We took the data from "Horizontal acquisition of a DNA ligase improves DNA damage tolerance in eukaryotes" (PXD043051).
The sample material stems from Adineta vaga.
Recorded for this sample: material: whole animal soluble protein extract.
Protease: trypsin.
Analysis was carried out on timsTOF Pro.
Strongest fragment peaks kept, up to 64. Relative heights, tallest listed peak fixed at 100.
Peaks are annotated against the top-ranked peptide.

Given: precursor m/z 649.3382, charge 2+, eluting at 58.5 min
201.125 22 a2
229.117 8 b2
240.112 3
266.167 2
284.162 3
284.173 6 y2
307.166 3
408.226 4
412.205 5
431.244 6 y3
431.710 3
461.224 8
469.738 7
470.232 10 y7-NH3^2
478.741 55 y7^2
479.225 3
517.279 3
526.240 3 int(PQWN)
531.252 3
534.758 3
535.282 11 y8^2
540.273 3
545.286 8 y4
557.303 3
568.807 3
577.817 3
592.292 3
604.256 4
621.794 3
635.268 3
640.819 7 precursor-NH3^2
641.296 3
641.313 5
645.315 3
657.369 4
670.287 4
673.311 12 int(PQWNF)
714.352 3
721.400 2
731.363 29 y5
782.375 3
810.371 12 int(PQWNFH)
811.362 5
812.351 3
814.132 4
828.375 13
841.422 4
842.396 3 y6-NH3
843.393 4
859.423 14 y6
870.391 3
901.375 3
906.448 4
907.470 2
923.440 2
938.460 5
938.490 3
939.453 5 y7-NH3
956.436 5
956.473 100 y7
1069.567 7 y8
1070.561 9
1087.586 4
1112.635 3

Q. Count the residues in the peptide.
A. It has 10 residues.

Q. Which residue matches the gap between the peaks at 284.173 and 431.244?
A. Measured gap 147.071 versus residue mass 147.068: a match to phenylalanine (F).

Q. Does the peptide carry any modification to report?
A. Negative.

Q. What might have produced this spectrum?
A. DILPQWNFHK
Match confidence: confident, 99%
Could also be: -

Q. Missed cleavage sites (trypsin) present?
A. It has none.

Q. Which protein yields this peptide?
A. Glutathione peroxidase (EDS130_LOCUS36936, A0A815M6Q1, Adineta ricciae), residues 169 to 178 (shared; other genes: 2).

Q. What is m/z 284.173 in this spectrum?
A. That peak, m/z 284.173, is y2: the last 2 residues (HK), charge 1+.

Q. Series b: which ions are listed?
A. b2.